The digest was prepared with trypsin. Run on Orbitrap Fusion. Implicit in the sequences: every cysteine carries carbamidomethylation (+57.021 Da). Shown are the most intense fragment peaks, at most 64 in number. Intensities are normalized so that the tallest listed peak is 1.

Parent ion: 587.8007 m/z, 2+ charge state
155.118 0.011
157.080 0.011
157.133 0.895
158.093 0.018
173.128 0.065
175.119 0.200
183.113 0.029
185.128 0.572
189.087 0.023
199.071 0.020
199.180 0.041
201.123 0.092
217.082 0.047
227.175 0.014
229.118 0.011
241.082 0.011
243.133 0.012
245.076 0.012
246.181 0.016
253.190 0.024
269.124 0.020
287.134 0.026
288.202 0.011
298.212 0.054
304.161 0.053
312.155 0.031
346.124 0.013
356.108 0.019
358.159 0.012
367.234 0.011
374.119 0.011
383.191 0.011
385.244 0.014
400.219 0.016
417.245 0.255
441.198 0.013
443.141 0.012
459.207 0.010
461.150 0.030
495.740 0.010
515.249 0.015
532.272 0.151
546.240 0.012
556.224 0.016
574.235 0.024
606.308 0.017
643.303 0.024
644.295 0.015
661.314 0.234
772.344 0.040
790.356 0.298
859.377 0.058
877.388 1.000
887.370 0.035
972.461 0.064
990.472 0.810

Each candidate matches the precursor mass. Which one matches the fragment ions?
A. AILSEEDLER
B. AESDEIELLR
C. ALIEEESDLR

Option A.

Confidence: very high
Assignments: 175.119 y1; 304.161 y2; 417.245 y3; 532.272 y4; 661.314 y5; 790.356 y6; 877.388 y7; 990.472 y8; 495.740 y8²⁺; 185.128 b2; 298.212 b3; 385.244 b4; 158.093 y1-NH3; 287.134 y2-NH3; 400.219 y3-NH3; 515.249 y4-NH3; 643.303 y5-H2O; 772.344 y6-H2O; 859.377 y7-H2O; 972.461 y8-H2O; 367.234 b4-H2O; 157.133 a2; 173.128 internal-LS-CO; 183.113 internal-LS-H2O; 189.087 internal-SE-CO; 199.071 internal-SE-H2O; 199.180 internal-IL-CO; 201.123 internal-LS; 217.082 internal-SE; 227.175 internal-IL; 229.118 internal-DL; 243.133 internal-LE; 245.076 internal-ED; 346.124 internal-SEE; 356.108 internal-EED-H2O; 358.159 internal-EDL; 374.119 internal-EED; 459.207 internal-LSEE; 461.150 internal-SEED